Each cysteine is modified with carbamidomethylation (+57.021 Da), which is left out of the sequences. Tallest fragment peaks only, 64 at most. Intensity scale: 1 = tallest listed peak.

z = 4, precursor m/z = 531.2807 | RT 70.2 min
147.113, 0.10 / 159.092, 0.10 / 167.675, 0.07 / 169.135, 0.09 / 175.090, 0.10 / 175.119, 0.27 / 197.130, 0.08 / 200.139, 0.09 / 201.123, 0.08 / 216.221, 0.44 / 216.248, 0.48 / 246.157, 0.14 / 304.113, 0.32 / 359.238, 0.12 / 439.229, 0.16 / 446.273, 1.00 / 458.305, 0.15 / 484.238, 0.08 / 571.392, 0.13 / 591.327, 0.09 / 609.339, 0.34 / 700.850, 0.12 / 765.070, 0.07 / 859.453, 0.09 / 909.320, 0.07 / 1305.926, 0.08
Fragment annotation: 175.119 = y1 +R; 246.157 = y2 +A; 359.238 = y3 +L; 446.273 = y4 +S; 609.339 = y5 +Y; 700.850 = b12^2; 591.327 = y5-H2O; 201.123 = SL internal; 439.229 = PQVN internal; 159.092 = imm. W
Candidate: WSVHIAMHPQVNIYSLAR - 0.90
Monoisotopic mass: 2121.0942 Da
Share of listed intensity explained: 50%
Cleavages seen: 6 of 17
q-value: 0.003
Species: Bos taurus
Neutral mass: 2121.094 Da
Order not shown by the fragments: W1-N12

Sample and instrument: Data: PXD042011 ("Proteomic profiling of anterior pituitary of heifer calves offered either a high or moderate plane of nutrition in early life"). Source species: Bos taurus. Conditions of this sample: material: anterior pituitary; treatment: high plane of nutrition; time: 21 weeks of age. Peptides were produced with trypsin as the protease. The spectra come from Q Exactive HF, and fragmentation was by HCD.